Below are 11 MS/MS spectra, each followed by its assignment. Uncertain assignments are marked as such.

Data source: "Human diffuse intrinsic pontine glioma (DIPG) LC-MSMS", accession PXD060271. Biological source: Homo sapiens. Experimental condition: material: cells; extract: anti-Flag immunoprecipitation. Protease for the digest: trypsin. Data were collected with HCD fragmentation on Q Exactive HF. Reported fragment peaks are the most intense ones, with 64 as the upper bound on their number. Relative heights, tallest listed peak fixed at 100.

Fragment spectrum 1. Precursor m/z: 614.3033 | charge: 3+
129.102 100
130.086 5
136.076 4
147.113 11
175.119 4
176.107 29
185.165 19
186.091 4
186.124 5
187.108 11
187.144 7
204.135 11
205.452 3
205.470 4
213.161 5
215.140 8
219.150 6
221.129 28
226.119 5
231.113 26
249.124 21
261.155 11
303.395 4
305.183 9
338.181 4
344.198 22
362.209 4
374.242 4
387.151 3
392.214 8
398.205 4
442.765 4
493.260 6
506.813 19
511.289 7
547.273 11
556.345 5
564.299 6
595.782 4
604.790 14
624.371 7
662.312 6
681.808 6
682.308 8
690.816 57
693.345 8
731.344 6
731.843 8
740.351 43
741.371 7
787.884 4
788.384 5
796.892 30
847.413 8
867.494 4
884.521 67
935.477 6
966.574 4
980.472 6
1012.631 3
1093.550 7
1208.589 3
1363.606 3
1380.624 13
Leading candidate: FTLVGDDGTNKEATSTGK
Match confidence: 99%
Modifications: none; Theoretical neutral mass: 1839.8850 Da; Cleavage: one end was not made by the enzyme
Fragment ions: y1-H2O 129.102, y1-NH3 130.086, y1 147.113, internal LV-CO 185.165, y2-H2O 186.124, y2-NH3 187.108, internal TL-CO 187.144, y2 204.135, internal LV 213.161, internal TL 215.140, a2 221.129, b2-H2O 231.113, b2 249.124, y3 305.183, b3-H2O 344.198, b3 362.209, internal VGDD 387.151, y4 392.214, y5 493.260, y11++ 547.273, y6 564.299, y12-H2O++ 595.782, y12++ 604.790, y13++ 662.312, y14-H2O++ 681.808, y14-NH3++ 682.308, y14++ 690.816, y7 693.345, y15-H2O++ 731.344, y15-NH3++ 731.843, y15++ 740.351, y16-H2O++ 787.884, y16-NH3++ 788.384, y16++ 796.892, y17++ 847.413, y9 935.477, y11 1093.550, y12 1208.589, y14-NH3 1363.606, y14 1380.624

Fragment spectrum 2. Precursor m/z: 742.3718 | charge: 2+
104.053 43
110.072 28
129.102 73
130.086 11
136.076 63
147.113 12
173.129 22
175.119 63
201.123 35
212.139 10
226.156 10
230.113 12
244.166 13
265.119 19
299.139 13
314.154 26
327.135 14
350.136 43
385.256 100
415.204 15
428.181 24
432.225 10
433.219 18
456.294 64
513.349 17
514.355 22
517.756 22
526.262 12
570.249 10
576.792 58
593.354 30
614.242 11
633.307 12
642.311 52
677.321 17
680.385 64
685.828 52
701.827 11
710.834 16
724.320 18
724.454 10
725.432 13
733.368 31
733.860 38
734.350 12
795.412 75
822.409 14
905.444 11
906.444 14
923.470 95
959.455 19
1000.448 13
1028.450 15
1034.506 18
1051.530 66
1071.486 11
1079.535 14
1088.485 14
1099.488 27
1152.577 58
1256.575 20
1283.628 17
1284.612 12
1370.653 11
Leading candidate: LSMTQQDSHAPLR
Match confidence: 99%
Modifications: none; Theoretical neutral mass: 1482.7249 Da; Cleavage: one end was not made by the enzyme
Fragment ions: immonium M 104.053, immonium H 110.072, a2 173.129, y1 175.119, b2 201.123, internal TQ 230.113, b3-H2O 314.154, y3 385.256, b4-H2O 415.204, y4 456.294, y9-NH3++ 517.756, y10++ 576.792, y5 593.354, y11-H2O++ 633.307, y11++ 642.311, y12-NH3++ 677.321, y6 680.385, y12++ 685.828, prec-H2O++ 733.368, prec-NH3++ 733.860, y7 795.412, y8-NH3 906.444, y8 923.470, a9 1000.448, b9 1028.450, y9-NH3 1034.506, y9 1051.530, a10 1071.486, b10 1099.488, y10 1152.577, y11 1283.628, y12 1370.653

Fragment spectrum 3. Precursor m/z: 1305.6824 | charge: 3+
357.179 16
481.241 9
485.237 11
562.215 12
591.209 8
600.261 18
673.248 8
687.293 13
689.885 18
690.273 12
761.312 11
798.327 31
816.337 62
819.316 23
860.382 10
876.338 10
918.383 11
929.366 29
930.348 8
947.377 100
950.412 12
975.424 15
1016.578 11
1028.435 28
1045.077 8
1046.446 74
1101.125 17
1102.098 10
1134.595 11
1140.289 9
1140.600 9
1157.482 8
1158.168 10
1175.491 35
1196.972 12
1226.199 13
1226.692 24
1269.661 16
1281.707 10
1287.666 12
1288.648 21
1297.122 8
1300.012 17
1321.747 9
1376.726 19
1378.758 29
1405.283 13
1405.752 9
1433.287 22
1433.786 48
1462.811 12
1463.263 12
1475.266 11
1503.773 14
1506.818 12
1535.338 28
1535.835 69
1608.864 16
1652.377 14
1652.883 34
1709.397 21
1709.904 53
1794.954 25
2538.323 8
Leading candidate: GGNVGINSFGFGGSNVHIILRPNTQPPPAPAPH(cam)ATLPR
Match confidence: 35%
Other possibilities: none of these (prob. 65%)
Fragment ions: b6-NH3 481.241, y13++ 689.885, y9 1016.578, y20++ 1101.125, y22++ 1226.199, y22++ M+1 1226.692, y12 1281.707, prec-NH3+++ 1300.012, y13 1378.758, y27++ 1433.287, y27++ M+1 1433.786, y14 1506.818, y29++ 1535.338, y29++ M+1 1535.835, y30++ 1608.864, y31++ 1652.377, y31++ M+1 1652.883, y32++ 1709.397, y32++ M+1 1709.904

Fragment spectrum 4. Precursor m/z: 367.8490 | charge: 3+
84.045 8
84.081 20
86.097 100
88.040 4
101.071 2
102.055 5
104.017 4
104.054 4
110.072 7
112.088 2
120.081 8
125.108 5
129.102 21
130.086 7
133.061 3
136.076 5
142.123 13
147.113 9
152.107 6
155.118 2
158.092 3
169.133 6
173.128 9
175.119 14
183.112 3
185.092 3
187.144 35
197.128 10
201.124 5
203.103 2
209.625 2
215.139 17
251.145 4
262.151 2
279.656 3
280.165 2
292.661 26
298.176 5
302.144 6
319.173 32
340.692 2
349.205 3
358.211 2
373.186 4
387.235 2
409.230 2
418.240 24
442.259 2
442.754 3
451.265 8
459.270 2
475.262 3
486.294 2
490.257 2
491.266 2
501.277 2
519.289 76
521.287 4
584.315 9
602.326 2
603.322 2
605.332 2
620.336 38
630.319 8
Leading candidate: unidentified

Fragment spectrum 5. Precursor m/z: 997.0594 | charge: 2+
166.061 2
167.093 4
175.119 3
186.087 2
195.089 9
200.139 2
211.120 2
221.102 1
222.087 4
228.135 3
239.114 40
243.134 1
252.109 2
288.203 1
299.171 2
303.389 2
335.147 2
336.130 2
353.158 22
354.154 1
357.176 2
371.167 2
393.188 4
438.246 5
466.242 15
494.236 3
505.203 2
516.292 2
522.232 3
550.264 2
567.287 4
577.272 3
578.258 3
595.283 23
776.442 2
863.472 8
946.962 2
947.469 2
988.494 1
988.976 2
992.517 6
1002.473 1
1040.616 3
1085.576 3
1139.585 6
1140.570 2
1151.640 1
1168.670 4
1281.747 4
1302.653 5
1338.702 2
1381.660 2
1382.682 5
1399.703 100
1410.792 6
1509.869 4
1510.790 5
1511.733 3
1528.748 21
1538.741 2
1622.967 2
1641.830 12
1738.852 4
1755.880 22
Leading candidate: GQNALVELQTQRPIALEL
Match confidence: 90%
Modifications: none; Theoretical neutral mass: 1992.1004 Da; Cleavage: one end was not made by the enzyme
Fragment ions: b2 186.087, y2-H2O 243.134, b4-H2O 353.158, b4 371.167, b5-H2O 466.242, y9 1040.616, y10-NH3 1151.640, y10 1168.670, y11 1281.747, b12 1338.702, y12 1410.792, y13 1509.869, y14 1622.967

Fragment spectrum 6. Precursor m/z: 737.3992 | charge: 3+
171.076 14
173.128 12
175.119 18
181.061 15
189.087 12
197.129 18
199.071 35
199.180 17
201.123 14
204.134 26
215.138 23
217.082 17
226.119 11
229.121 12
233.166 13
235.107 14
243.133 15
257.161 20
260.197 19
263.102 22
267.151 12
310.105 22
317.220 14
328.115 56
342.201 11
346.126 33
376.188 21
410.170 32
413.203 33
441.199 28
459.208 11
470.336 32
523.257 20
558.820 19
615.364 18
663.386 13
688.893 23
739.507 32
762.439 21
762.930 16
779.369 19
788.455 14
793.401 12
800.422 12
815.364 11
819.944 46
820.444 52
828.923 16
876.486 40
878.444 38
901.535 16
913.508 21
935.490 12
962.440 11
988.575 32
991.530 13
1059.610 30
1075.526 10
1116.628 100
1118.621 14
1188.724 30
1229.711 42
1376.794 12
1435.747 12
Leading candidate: ESEIIDFFLGASLKDEVLK(cam)
Match confidence: 50%
Other possibilities: ESEIIDFFLGASLKDE(cam)VLK (prob. 10%); ESEIIDFFLGASLK(cam)DEVLK (prob. 5%); ESEIIDFFLGASLKD(cam)EVLK (prob. 5%); none of these (prob. 30%)
Too few site-determining ions to place the modification firmly.
Fragment ions, taking the likeliest candidate: internal SL-CO 173.128, a2 189.087, b2-H2O 199.071, internal SL 201.123, y1 204.134, internal EI-CO 215.138, b2 217.082, internal ID 229.121, internal DF-CO 235.107, internal EI 243.133, internal DF 263.102, y2 317.220, b3-H2O 328.115, internal IID 342.201, b3 346.126, internal IDF 376.188, internal DFF 410.170, b4-H2O 441.199, b4 459.208, internal IDFF 523.257, y10++ 558.820, y11++ 615.364, y12++ 688.893, y13++ 762.439, y6 788.455, y14++ 819.944, y14++ M+1 820.444, y15++ 876.486, y7 901.535, y8 988.575, y9 1059.610, y10 1116.628, y11 1229.711, y12 1376.794

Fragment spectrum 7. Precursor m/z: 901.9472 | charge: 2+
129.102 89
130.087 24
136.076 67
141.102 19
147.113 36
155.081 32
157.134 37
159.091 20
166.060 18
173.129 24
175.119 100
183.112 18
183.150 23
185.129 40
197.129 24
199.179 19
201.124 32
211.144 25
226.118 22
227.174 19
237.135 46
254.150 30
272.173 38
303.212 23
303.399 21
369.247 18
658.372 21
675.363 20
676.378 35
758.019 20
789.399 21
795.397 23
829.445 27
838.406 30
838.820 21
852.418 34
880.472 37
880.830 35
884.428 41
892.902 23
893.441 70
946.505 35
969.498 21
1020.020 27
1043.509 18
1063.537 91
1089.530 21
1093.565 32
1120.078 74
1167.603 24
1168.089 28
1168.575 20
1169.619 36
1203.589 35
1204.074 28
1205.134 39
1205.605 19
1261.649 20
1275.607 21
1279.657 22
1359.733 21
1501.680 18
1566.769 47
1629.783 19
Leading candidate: VHGEC(pam)IANLSFDITGR
Match confidence: 35%
Other possibilities: none of these (prob. 65%)
Fragment ions: y1 175.119, b2 237.135, y7 795.397, y15++ 852.418, prec-NH3++ 893.441, y10 1093.565, y14 1566.769

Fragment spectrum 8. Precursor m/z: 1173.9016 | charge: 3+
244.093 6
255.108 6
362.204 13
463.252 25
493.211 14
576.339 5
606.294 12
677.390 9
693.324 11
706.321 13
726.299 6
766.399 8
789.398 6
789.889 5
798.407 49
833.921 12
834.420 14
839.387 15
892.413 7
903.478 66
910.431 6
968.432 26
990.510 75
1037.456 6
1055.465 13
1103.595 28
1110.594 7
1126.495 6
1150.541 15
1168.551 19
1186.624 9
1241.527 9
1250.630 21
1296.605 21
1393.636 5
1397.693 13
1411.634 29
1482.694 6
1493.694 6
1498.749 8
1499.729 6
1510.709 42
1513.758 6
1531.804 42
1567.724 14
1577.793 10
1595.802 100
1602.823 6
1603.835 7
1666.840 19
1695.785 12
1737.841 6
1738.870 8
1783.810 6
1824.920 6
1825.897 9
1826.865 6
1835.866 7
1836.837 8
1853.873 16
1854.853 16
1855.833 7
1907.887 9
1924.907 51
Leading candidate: unknown

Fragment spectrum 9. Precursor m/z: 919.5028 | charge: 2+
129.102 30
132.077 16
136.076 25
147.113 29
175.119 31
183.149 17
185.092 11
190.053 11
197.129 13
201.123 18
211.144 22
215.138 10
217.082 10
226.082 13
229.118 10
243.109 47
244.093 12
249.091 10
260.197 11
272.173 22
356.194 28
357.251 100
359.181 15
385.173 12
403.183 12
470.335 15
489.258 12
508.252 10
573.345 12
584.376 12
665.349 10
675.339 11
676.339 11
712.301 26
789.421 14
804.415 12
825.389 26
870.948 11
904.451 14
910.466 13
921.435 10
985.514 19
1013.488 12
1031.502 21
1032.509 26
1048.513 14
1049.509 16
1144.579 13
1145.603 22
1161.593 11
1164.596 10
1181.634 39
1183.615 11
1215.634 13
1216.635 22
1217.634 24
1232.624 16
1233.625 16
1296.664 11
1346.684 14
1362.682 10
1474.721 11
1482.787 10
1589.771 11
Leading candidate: NQLSTLPVHLC(triox)NLPLK
Match confidence: 85%
Other possibilities: none of these (prob. 15%)
Modifications: trioxidation on C11; Theoretical neutral mass: 1836.9768 Da
Fragment ions: y1-H2O 129.102, y1 147.113, b2-NH3 226.082, b2 243.109, y2 260.197, b3 356.194, y3 357.251, y4 470.335, y5 584.376, y8 985.514, y10 1181.634, y13 1482.787

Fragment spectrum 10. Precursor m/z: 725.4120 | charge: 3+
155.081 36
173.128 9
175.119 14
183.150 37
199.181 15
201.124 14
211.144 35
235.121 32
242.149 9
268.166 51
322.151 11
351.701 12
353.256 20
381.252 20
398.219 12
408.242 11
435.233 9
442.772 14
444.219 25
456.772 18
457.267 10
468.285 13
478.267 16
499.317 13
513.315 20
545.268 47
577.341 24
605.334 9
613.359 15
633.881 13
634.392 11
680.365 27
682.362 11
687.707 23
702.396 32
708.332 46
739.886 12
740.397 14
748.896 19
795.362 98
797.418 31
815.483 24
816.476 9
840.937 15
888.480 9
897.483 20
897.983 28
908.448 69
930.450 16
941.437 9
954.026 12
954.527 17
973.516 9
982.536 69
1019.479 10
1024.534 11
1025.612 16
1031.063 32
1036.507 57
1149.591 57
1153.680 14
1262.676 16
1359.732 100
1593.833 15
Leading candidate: IPGLLSPHPLLQLSYTATD(-h2o)R
Match confidence: 50%
Other possibilities: IPGLLSPHPLLQLSYTAT(-h2o)DR (prob. 35%); none of these (prob. 15%)
Too few site-determining ions to place the modification firmly.
Fragment ions, taking the likeliest candidate: internal PG 155.081, internal LS-CO 173.128, y1 175.119, a2 183.150, internal LS 201.124, b2 211.144, internal PH 235.121, internal LQ 242.149, b3 268.166, internal SPH 322.151, a4 353.256, b4 381.252, b8++ 408.242, internal LSPH 435.233, y4 444.219, b9++ 456.772, internal PGLLS 468.285, b10++ 513.315, y5 545.268, b12++ 633.881, y12++ 680.365, y19+++ 687.707, y6 708.332, y13-H2O++ 739.886, y13++ 748.896, y7 795.362, y14++ 797.418, b8 815.483, y15++ 840.937, y16-H2O++ 888.480, y16++ 897.483, y16++ M+1 897.983, y8 908.448, y17++ 954.026, y17++ M+1 954.527, y18-H2O++ 973.516, y18++ 982.536, y9-NH3 1019.479, b10 1025.612, y19++ 1031.063, y9 1036.507, y10 1149.591, y11 1262.676, y12 1359.732, y14 1593.833

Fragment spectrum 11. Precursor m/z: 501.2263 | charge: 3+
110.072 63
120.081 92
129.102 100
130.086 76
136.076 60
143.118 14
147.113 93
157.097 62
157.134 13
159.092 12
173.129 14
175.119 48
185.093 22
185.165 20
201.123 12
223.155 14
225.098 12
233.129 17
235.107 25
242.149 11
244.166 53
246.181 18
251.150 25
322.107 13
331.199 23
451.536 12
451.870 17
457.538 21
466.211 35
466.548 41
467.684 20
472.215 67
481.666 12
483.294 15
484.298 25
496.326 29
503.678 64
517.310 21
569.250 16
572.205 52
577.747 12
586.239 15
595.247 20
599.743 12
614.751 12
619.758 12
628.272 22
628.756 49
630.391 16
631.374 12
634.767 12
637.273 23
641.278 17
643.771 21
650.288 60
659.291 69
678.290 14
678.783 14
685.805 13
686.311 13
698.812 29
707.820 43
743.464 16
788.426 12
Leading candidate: SPYQEFTDHLVK with a calcium ion in place of two protons (+37.947 Da) (unlocalised)
Match confidence: 90%
Fragment ions: immonium H 110.072, immonium F 120.081, y1-H2O 129.102, y1-NH3 130.086, immonium Y 136.076, y1 147.113, a2 157.097, b2 185.093, internal HL-CO 223.155, y2 246.181, internal HL 251.150, y11+++ 472.215, y4 496.326, y9-NH3++ 569.250, b9++ 572.205, b10++ 628.756, y10-H2O++ 650.288, y10++ 659.291, b11++ 678.290, y11-H2O++ 698.812, y11++ 707.820